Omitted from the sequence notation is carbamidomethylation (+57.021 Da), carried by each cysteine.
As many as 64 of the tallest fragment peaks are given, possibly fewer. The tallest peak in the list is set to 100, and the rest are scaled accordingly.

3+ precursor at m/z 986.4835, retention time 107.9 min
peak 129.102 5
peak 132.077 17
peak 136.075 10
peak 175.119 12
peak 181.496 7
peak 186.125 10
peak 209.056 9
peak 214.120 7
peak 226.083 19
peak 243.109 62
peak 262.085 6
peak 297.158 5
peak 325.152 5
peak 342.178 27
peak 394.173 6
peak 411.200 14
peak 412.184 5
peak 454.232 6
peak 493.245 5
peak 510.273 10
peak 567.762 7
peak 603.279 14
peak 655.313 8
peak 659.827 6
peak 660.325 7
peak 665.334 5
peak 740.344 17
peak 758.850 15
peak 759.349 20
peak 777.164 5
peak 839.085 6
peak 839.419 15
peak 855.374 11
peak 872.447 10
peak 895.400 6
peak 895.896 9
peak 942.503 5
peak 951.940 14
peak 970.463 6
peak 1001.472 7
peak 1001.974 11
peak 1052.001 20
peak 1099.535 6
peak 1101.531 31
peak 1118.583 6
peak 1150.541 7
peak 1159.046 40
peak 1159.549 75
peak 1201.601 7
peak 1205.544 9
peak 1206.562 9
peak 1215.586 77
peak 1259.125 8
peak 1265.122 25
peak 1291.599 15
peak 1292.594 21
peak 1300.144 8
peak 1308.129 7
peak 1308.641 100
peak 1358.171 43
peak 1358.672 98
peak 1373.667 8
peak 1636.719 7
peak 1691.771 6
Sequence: NQVSVIDVTVLASDYNLRDDFSEAMR
Confidence in the match: 99%
Chemical formula: C126H201N35O45S | Share of listed intensity explained: 73% | Bonds covered: 14 of 25 | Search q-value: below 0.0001 | Source protein: SAG-related sequence SRS67 (SRS67, S8EUR6) | Protein positions: 146-171 | Organism: Toxoplasma gondii | Residues whose order the peaks leave open: N1-Q2, A12-D14, Y15-D19, F21-M25
Fragment annotation: 136.08 -> immonium Y | 175.12 -> y(1) | 226.08 -> b(2)-NH3 | 243.11 -> b(2) | 325.15 -> b(3)-NH3 | 342.18 -> b(3) | 411.20 -> b(4)-H2O | 412.18 -> b(4)-NH3 | 510.27 -> b(5)-H2O | 740.34 -> y(6) | 758.85 -> y(12)^2 | 759.35 -> y(12)^2 iso1 | 855.37 -> y(7) | 895.40 -> y(15)^2 | 895.90 -> y(15)^2 iso1 | 951.94 -> y(16)^2 | 1001.47 -> y(17)^2 | 1001.97 -> y(17)^2 iso1 | 1052.00 -> y(18)^2 | 1101.53 -> y(19)^2 | 1150.54 -> y(20)-NH3^2 | 1159.05 -> y(20)^2 | 1159.55 -> y(20)^2 iso1 | 1215.59 -> y(21)^2 | 1265.12 -> y(22)^2 | 1308.64 -> y(23)^2 | 1358.17 -> y(24)^2 | 1358.67 -> y(24)^2 iso1

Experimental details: The origin of the sample is Toxoplasma gondii ME49. Sample conditions: strain: ME49; extract: in-gel tryptic digest. Proteolytic enzyme: trypsin. Note that the instrument was Orbitrap Eclipse.